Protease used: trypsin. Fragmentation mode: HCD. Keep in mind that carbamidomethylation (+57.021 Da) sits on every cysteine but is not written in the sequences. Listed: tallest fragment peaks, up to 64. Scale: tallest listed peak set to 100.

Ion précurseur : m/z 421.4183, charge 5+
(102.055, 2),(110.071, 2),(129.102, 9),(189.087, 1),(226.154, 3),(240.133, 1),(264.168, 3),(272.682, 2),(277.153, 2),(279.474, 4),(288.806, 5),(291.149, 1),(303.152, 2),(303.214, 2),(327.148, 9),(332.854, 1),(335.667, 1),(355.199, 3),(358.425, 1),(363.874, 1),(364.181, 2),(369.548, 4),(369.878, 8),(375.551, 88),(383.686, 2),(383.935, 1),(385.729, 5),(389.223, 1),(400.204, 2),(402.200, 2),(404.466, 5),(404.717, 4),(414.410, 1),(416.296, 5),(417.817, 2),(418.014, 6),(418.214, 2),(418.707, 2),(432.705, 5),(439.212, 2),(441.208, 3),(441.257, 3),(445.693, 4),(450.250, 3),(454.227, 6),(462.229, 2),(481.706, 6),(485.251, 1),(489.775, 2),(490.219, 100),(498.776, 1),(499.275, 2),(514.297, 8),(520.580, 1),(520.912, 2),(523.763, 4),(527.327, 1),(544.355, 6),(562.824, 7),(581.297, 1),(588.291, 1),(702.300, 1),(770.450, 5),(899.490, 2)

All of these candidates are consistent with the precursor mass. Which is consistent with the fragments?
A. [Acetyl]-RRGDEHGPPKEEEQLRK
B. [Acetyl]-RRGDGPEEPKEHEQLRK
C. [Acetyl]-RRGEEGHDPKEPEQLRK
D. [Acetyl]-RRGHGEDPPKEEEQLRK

Pick C, [Acetyl]-RRGEEGHDPKEPEQLRK.

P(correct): 99%
Fragment assignments: immonium E 102.055 | immonium H 110.071 | y1-H2O 129.102 | internal-PK 226.154 | y4-NH3^2+ 264.168 | y4^2+ 272.682 | b7^3+ 288.806 | y2 303.214 | b8^3+ 327.148 | b5^2+ 335.667 | internal-PKE 355.199 | b6^2+ 364.181 | y9^3+ 375.551 | y6^2+ 385.729 | b10^3+ 402.200 | y3 416.296 | parent-H2O^5+ 417.817 | parent-NH3^5+ 418.014 | parent-NH3^5+ isotope 418.214 | b7^2+ 432.705 | y7^2+ 450.250 | b8-NH3^2+ 481.706 | b8^2+ 490.219 | y8^2+ 514.297 | b13^3+ 520.580 | b13^3+ isotope 520.912 | y4-NH3 527.327 | y4 544.355 | y9^2+ 562.824 | y6 770.450 | y7 899.490